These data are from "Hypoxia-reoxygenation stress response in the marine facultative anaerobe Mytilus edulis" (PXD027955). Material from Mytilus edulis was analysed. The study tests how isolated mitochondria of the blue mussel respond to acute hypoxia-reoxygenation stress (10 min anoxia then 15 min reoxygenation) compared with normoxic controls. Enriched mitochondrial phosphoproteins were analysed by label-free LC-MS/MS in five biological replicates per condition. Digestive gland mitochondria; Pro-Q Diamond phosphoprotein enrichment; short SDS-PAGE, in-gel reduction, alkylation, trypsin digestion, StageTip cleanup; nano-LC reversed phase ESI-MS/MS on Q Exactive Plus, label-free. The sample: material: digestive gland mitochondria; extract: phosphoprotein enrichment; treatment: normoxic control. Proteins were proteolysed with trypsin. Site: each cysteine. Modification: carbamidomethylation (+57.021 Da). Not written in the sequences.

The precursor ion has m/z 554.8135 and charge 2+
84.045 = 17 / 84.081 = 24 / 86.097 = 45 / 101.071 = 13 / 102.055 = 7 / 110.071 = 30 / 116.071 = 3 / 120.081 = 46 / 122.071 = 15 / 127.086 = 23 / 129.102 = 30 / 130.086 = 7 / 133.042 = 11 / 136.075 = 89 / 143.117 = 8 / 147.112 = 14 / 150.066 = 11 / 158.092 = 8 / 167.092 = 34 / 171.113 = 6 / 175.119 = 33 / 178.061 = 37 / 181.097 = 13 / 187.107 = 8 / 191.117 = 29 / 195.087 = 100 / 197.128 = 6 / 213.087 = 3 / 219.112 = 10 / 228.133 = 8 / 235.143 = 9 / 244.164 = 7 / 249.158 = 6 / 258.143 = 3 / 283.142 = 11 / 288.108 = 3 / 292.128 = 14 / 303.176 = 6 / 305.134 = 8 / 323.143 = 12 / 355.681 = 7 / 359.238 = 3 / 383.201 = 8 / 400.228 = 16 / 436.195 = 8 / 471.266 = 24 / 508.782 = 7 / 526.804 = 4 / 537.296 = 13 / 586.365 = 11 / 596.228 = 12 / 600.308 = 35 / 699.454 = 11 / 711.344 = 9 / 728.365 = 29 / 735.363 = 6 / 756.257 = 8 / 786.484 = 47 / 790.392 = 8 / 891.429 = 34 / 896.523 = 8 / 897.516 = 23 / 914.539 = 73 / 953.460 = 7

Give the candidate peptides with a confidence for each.
GHQSLNLALR
Certainty: 99%

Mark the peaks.
84.045	immonium Q-NH3
86.097	immonium L/I
101.071	immonium Q
110.071	immonium H
158.092	y1-NH3
167.092	a2
175.119	y1
195.087	b2
305.134	b3-H2O
323.143	b3
359.238	y3
586.365	y5
699.454	y6
786.484	y7
896.523	y8-H2O
897.516	y8-NH3
914.539	y8
Looks chimeric with: AFYQEAPQR (2+), giving b2 219.112, y2 303.176, y3 400.228, y4 471.266, y5 600.308, y6 728.365, y7 891.429